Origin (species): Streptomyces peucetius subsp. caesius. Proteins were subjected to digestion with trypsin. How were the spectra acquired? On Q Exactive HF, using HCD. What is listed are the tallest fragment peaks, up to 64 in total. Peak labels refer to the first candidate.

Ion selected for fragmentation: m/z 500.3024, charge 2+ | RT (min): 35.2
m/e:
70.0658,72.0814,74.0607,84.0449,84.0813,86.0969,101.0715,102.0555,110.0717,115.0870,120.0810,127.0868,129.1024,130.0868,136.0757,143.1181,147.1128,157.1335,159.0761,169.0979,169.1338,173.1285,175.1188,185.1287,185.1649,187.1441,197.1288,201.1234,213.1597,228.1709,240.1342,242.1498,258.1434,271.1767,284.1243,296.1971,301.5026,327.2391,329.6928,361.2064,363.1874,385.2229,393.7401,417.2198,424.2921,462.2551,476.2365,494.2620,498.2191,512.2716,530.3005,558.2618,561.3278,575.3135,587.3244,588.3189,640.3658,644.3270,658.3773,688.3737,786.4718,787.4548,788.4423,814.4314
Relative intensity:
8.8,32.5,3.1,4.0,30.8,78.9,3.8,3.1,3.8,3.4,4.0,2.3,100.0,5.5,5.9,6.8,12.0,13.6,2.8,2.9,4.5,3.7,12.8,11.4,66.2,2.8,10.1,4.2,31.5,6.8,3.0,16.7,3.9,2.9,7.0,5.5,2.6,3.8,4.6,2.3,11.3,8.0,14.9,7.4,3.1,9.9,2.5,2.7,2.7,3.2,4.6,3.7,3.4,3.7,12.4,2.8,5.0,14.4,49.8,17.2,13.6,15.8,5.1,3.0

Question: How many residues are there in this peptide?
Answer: Residues: 11.

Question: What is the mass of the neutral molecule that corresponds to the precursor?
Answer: Multiplying (m/z − 1.00728) by 2 gives a neutral mass of 998.590 Da.

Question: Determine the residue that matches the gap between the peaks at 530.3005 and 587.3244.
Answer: A gap of 57.0239 fits glycine (G), residue mass 57.0215.

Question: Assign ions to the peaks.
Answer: y1 +R = 175.1188, y5 = 417.2198, y6 +L = 530.3005, y7 +G = 587.3244, y8 +T = 688.3737, b2 +VL = 213.1597, y9-H2O++ = 385.2229, a2 = 185.1649, internal VTG-H2O = 240.1342, internal VTG = 258.1434, imm V = 72.0814, imm T = 74.0607, imm L/I = 86.0969

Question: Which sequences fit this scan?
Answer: VLVTGLGGAGR
ID confidence: 99%